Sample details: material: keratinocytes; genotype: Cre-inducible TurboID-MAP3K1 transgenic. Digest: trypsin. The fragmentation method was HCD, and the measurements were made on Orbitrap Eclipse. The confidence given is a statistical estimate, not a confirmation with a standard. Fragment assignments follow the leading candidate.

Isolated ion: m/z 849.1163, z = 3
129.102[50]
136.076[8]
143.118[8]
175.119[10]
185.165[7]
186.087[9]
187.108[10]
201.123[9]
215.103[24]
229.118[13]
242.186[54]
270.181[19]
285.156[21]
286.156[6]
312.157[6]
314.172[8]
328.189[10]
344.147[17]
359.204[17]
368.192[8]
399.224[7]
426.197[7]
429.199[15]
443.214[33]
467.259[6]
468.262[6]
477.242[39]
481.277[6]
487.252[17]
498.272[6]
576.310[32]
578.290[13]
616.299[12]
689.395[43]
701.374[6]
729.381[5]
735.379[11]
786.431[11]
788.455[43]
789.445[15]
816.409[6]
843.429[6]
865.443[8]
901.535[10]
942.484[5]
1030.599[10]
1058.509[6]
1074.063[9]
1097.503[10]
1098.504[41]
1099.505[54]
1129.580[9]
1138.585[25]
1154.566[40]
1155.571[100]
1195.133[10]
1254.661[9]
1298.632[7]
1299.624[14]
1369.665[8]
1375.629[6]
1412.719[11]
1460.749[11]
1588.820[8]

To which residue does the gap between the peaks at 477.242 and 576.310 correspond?
The gap comes to 99.068. The residue that fits is valine (V), residue mass 99.068.

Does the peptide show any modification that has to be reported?
Yes, carbamidomethylation on the N-terminus.

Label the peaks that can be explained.
129.102 (a1) | 175.119 (y1) | 201.123 (internal-DL-CO) | 229.118 (internal-DL) | 242.186 (a2) | 270.181 (b2) | 344.147 (internal-DID) | 399.224 (b3) | 477.242 (y5) | 576.310 (y6) | 689.395 (y7) | 788.455 (y8) | 1074.063 (y20 2+) | 1129.580 (y21-H2O 2+) | 1138.585 (y21 2+) | 1195.133 (y22 2+) | 1460.749 (y14)

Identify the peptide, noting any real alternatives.
(+57.02)-VLEDSDLKKSDIDEIVLVGGSTR (good, 85%); alternatively something unlisted (speculative, 15%)

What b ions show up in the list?
b2 and b3.

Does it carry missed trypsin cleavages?
2 skipped, after K8 and K9.